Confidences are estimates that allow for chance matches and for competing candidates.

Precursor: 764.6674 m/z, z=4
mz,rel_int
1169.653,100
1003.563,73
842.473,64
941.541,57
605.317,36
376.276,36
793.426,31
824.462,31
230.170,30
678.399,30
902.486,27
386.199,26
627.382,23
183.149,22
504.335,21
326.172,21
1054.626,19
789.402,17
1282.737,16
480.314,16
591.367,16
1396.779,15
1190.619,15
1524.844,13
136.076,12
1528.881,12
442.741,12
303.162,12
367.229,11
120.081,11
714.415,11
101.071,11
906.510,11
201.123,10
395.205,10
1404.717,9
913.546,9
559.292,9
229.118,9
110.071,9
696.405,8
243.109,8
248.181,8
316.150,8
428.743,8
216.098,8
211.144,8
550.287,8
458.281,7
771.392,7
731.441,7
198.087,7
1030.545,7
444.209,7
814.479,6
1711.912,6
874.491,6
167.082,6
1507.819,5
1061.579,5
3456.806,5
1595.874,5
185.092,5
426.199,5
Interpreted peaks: 376.276 y1 | 504.335 y2 | 591.367 y3 | 678.399 y4 | 793.426 y5 | 906.510 y6 | 1003.563 y7 | 367.229 b1 | 480.314 b2 | 627.382 b3 | 714.415 b4 | 842.473 b5 | 941.541 b6 | 1054.626 b7 | 1169.653 b8 | 1282.737 b9 | 1396.779 b10 | 1524.844 b11 | 1595.874 b12 | 696.405 b4-H2O | 824.462 b5-H2O | 1507.819 b11-NH3 | 814.479 a5 | 913.546 a6 | 183.149 int LP-CO | 198.087 int SQ-H2O | 201.123 int LD-CO | 211.144 int LP | 216.098 int SQ | 229.118 int LD | 243.109 int NQ | 316.150 int LDS | 326.172 int PLD | 101.071 Q immonium | 110.071 H immonium | 120.081 F immonium | 230.170 intact tag
Matches:
- [+229.1629]-HLFSQVLDINQADAGTLPLDSSQK[+229.1629] (confidence 99%)
Error: +0.4 ppm
Explained intensity: 73%
Source protein: Dual oxidase 1 (DUOX1, Q9NRD9)
Residues: 770-793
Precursor neutral mass: 3054.640 Da

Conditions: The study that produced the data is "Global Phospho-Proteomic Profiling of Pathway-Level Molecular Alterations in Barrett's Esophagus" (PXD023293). The sample was taken from Homo sapiens. The sample: material: esophageal biopsy; multiplexed: Barrett's esophagus, paired adjacent normal and non-Barrett's control biopsies. Digested with trypsin. The peptides were measured on Q Exactive HF-X. Peaks come from MaxQuant's processed lists, in which most multiply charged fragments are given as 1+.